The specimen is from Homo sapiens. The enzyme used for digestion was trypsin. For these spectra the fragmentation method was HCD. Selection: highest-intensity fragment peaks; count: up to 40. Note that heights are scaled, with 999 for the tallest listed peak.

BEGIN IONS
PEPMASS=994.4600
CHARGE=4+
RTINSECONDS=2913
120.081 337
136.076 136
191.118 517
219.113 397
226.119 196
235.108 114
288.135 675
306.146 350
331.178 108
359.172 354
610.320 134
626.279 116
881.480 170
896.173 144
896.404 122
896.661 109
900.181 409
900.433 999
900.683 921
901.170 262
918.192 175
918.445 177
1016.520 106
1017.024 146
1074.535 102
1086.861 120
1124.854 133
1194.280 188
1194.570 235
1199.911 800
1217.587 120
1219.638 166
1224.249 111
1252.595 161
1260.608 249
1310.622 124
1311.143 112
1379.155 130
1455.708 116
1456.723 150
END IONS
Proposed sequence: AFSAPQN(deam)SESQAHVSGGGDDSSRPTVWYHETLEWLK
Confidence in the match: 20%
Other candidates: AFSAPQNSESQ(deam)AHVSGGGDDSSRPTVWYHETLEWLK 15%; AFSAPQ(deam)NSESQAHVSGGGDDSSRPTVWYHETLEWLK 15%; AFSAPQNSESQAHVSGGGDDSSRPTVWYHETLEWLK at M+1 10%; something unlisted 40%
Precursor neutral mass: 3973.811 Da
Ion assignments under the best match: 1016.520 (y16^2+), 1260.608 (y22^2+), 219.113 (b2 +AF), 306.146 (b3 +S), 288.135 (b3-H2O), 359.172 (b4-H2O), 191.118 (a2), 120.081 (imm(F)), 136.076 (imm(Y)), 1017.024 (y16^2+ iso1)